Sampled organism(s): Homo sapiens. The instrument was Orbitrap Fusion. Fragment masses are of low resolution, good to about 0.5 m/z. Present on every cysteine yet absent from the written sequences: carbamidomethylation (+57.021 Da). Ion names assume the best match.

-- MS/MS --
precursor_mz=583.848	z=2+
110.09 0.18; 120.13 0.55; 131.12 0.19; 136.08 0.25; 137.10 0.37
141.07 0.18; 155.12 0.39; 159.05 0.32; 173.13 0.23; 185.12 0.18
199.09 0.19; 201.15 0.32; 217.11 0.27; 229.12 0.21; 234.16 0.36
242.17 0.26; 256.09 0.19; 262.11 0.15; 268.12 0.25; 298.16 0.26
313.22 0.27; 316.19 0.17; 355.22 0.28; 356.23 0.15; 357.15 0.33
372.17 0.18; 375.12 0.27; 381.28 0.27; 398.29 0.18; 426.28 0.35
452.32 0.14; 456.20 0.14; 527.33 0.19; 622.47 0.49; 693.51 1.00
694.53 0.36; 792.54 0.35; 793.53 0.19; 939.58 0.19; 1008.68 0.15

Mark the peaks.
y(1) 155.12, y(2) 268.12, y(3) 381.28, y(4) 452.32, y(6) 622.47, y(7) 693.51, y(8) 792.54, y(10) 1008.68, b(2) 159.05, b(4) 375.12, y(1)-H2O 137.10, b(2)-H2O 141.07, b(3)-H2O 256.09, b(4)-H2O 357.15, b(5)-H2O 456.20, b(6)-H2O 527.33, a(2) 131.12, y(7) M+1 694.53, y(8) M+1 793.53

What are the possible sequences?
GTDTVAGLALIK[Label:13C(6)15N(2)]
How sure: 99%

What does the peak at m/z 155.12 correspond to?
At m/z 155.12 the ion is y(1), which denotes the last residue (K), charge 1+.